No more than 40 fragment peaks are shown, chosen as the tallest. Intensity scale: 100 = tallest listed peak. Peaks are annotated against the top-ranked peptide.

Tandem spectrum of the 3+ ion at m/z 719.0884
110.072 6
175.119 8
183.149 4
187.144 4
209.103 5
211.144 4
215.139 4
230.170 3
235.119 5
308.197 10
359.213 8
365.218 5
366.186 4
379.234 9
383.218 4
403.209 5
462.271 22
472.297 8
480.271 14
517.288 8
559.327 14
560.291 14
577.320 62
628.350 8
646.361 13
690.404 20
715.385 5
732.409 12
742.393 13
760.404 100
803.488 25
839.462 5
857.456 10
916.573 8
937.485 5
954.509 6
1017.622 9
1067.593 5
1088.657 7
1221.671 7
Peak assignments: 110.07 H immonium; 175.12 y1; 183.15 int(PL-CO); 187.14 int(TI-CO); 209.10 int(HA); 211.14 int(PL); 215.14 int(TI); 230.17 whole tag; 235.12 int(PH); 308.20 int(PPL); 359.21 b1; 366.19 y3-NH3; 379.23 int(PPLA); 383.22 y3; 403.21 int(PPHA); 472.30 b2; 480.27 y4; 559.33 b3; 560.29 y5-NH3; 577.32 y5; 628.35 b4-H2O; 646.36 b4; 690.40 y6; 732.41 a5; 742.39 b5-H2O; 760.40 b5; 803.49 y7; 857.46 b6; 916.57 y8; 937.49 b7-NH3; 954.51 b7; 1017.62 y9; 1067.59 b8; 1088.66 y10; 1221.67 b10-H2O
Interpretation: [TMT6plex]-ELSSNPPLATILIPPHAR
Estimated probability: 99%
Mods: a TMT 6/10/11-plex tag on the N-terminus
Molecular formula: C95[13C]4H164N25[15N]O27
Theoretical neutral mass: 2154.2364 Da
Precursor error: +3.2 ppm
Cleavages seen: 16 of 17
Protein: Glycogen synthase kinase-3 beta (GSK3B, P49841)
Residues: 366-383
Specificity: one end was not made by the enzyme
Order not fixed by the main ion series: H16-A17

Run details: The material is from Homo sapiens. Recorded for this sample: material: lysate mix of HEK293, K-562, HepG2 cells and placenta; method: kinobeads pull-down, TMT labelled. Digestion enzyme: trypsin.